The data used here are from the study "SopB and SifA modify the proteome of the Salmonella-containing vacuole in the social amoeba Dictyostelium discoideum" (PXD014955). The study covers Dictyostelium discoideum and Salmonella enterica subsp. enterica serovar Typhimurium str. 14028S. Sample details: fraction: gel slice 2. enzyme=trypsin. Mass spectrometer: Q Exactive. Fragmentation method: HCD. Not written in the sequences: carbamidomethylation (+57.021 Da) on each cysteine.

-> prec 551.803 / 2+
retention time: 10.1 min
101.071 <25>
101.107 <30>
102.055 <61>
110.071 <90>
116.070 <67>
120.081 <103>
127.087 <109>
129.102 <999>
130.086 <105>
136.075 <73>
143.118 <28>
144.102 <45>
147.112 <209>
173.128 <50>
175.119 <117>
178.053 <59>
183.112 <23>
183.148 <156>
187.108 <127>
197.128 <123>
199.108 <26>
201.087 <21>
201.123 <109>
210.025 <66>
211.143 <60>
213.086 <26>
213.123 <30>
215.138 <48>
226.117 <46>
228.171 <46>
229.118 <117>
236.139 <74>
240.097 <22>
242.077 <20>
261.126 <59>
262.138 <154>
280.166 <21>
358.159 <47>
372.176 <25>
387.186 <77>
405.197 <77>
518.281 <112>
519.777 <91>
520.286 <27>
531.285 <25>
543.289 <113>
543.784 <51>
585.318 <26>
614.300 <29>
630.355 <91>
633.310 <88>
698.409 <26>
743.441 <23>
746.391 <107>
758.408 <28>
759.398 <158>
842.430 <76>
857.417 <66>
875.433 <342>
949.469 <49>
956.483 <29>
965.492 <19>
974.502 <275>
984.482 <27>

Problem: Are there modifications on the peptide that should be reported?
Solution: Yes; methylation on E7.

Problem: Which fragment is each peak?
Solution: 101.107 = a(1); 102.055 = imm(E); 129.102 = y(1)-H2O; 130.086 = y(1)-NH3; 147.112 = y(1); 211.143 = b(2)-NH3; 228.171 = b(2); 262.138 = y(2); 358.159 = ELD internal; 372.176 = DLE(me) internal; 387.186 = y(3)-H2O; 405.197 = y(3); 518.281 = y(4); 543.289 = precursor-NH3²⁺; 585.318 = b(5); 633.310 = y(5); 698.409 = b(6); 746.391 = y(6); 857.417 = y(7)-H2O; 875.433 = y(7); 956.483 = b(8); 974.502 = y(8)

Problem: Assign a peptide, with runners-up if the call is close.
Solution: KVELDLE(me)DK, fairly high, 90%

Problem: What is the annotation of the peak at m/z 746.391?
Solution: The ion y(6) accounts for m/z 746.391: the last 6 residues (LDLEDK), charge 1+.

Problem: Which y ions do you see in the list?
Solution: y1, y2, y3, y4, y5, y6, y7 and y8.

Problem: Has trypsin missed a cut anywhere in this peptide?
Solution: It contains 1, located after K1.